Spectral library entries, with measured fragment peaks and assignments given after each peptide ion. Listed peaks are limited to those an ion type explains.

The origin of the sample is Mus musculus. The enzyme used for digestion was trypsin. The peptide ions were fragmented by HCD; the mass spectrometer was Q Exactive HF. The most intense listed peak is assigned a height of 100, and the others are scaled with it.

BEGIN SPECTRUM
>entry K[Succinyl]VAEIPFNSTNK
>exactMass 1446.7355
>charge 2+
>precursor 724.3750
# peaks
120.081 / 14 (immonium F); 129.102 / 7 (y1-H2O); 147.113 / 4 (y1); 201.123 / 21 (a1)
261.155 / 4 (y2); 300.156 / 5 (int(VAE)); 300.191 / 100 (a2); 310.176 / 5 (b2-H2O)
328.186 / 27 (b2); 359.170 / 9 (int(PFN)); 362.203 / 3 (y3); 399.218 / 17 (b3)
449.234 / 7 (y4); 528.264 / 13 (b4); 563.277 / 8 (y5); 789.385 / 3 (y7-H2O)
790.374 / 7 (y7-NH3); 807.397 / 46 (y7); 920.483 / 8 (y8); 1049.514 / 4 (y9)
1120.564 / 19 (y10)
END SPECTRUM
ID confidence: 99%

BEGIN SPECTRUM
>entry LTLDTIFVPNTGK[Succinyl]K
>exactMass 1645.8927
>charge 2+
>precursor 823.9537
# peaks
120.081 / 11 (immonium F); 129.102 / 18 (y1-H2O); 130.086 / 3 (y1-NH3); 147.112 / 7 (y1)
187.144 / 27 (a2); 197.128 / 17 (b2-H2O); 201.123 / 4 (int(LD-CO)); 212.102 / 6 (int(PN))
215.138 / 37 (b2); 217.081 / 7 (int(DT)); 229.117 / 5 (int(LD)); 261.158 / 3 (int(IF))
286.137 / 3 (int(GK[Succinyl])); 310.212 / 14 (b3-H2O); 312.153 / 17 (int(TLD-H2O)); 313.150 / 7 (int(PNT))
328.223 / 3 (b3); 330.165 / 27 (int(TLD)); 362.208 / 4 (int(TIF)); 375.222 / 6 (y2)
425.239 / 6 (b4-H2O); 431.212 / 7 (int(TLDT)); 432.247 / 9 (y3); 443.251 / 13 (b4)
477.235 / 4 (int(DTIF)); 526.286 / 14 (b5-H2O); 533.293 / 9 (y4); 544.297 / 10 (b5)
598.281 / 9 (int(PNTGK[Succinyl])); 639.374 / 5 (b6-H2O); 647.336 / 4 (y5); 726.378 / 7 (y6-H2O)
727.364 / 6 (y6-NH3); 744.387 / 100 (y6); 843.455 / 17 (y7); 990.523 / 29 (y8)
1103.609 / 7 (y9); 1204.645 / 3 (y10); 1319.682 / 3 (y11)
END SPECTRUM
ID confidence: 99%

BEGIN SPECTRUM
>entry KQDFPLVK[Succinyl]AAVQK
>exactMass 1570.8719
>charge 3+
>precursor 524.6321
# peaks
101.071 / 16 (immonium Q); 120.081 / 100 (b2-H2O²⁺); 129.103 / 37 (y1-H2O); 130.087 / 15 (y1-NH3)
147.113 / 22 (y1); 239.150 / 6 (b2-H2O); 240.135 / 9 (b2-NH3); 242.150 / 6 (int(AAV))
257.161 / 14 (b2); 258.144 / 16 (y2-NH3); 275.171 / 16 (y2); 371.192 / 16 (int(K[Succinyl]AA))
374.240 / 11 (y3); 391.161 / 5 (int(QDF)); 445.278 / 13 (y4); 470.261 / 8 (int(VK[Succinyl]AA))
516.315 / 32 (y5); 519.256 / 44 (b4); 616.308 / 5 (b5); 701.396 / 6 (a6)
729.393 / 22 (b6); 744.429 / 19 (y6); 800.463 / 4 (a7); 828.457 / 6 (b7)
843.499 / 9 (y7)
END SPECTRUM
ID confidence: 99%

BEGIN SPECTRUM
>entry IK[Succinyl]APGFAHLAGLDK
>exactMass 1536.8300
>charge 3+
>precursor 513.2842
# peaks
110.071 / 100 (immonium H); 120.081 / 67 (immonium F); 129.102 / 95 (y1-H2O); 130.086 / 53 (y1-NH3)
141.102 / 29 (int(AP-CO)); 147.112 / 67 (y1); 155.081 / 25 (int(PG)); 157.133 / 8 (int(LA-CO))
169.096 / 11 (int(AP)); 185.128 / 9 (int(LA)); 226.118 / 23 (int(APG)); 244.130 / 9 (y2-H2O)
251.150 / 16 (int(HL)); 262.139 / 47 (y2); 272.160 / 49 (int(K[Succinyl]A-CO)); 286.141 / 8 (int(GLD))
300.155 / 16 (int(K[Succinyl]A)); 302.150 / 19 (int(PGF)); 324.193 / 9 (b2-H2O); 342.202 / 57 (b2)
373.187 / 14 (int(APGF)); 377.215 / 16 (y7²⁺); 413.240 / 18 (b3); 432.246 / 19 (y4)
486.270 / 14 (y9²⁺); 503.282 / 40 (y5); 510.246 / 10 (int(PGFAH)); 563.304 / 77 (y11²⁺)
598.825 / 20 (y12²⁺); 616.363 / 23 (y6); 623.324 / 16 (int(PGFAHL)); 753.427 / 26 (y7)
824.458 / 18 (y8); 1028.545 / 18 (y10); 1125.598 / 14 (y11)
END SPECTRUM
ID confidence: 99%

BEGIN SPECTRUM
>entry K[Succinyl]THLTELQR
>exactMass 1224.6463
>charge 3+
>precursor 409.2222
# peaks
101.071 / 16 (immonium Q); 102.055 / 25 (immonium E); 110.071 / 100 (immonium H); 158.092 / 16 (y1-NH3)
175.119 / 78 (y1); 201.123 / 13 (a1); 286.152 / 12 (y2-NH3); 303.176 / 43 (y2)
344.183 / 10 (int(LTE)); 416.261 / 51 (y3); 449.209 / 23 (b3-H2O); 467.227 / 13 (b3)
490.265 / 10 (y8-H2O²⁺); 499.274 / 10 (y8²⁺); 527.292 / 11 (y4-H2O); 545.300 / 42 (y4)
646.349 / 31 (y5); 741.431 / 8 (y6-H2O); 759.430 / 12 (y6)
END SPECTRUM
ID confidence: 99%

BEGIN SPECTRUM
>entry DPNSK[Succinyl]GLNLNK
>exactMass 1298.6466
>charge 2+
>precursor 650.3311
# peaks
129.102 / 100 (y1-H2O); 130.086 / 29 (y1-NH3); 147.113 / 45 (y1); 185.091 / 77 (a2)
195.077 / 11 (b2-H2O); 200.139 / 9 (int(LN-CO)); 212.102 / 32 (int(PN)); 213.087 / 33 (b2)
228.133 / 21 (int(LN)); 244.128 / 19 (y2-NH3); 261.155 / 80 (y2); 285.155 / 21 (int(GLN))
299.135 / 14 (a3); 310.103 / 15 (b3-NH3); 327.129 / 17 (b3); 374.237 / 22 (y3)
396.150 / 14 (b4-H2O); 414.163 / 14 (b4); 471.258 / 7 (y4-NH3); 488.281 / 33 (y4)
513.265 / 8 (int(K[Succinyl]GLN)); 592.816 / 9 (y10²⁺); 658.387 / 69 (y6); 886.497 / 15 (y7)
973.526 / 23 (y8); 1087.576 / 13 (y9)
END SPECTRUM
ID confidence: 99%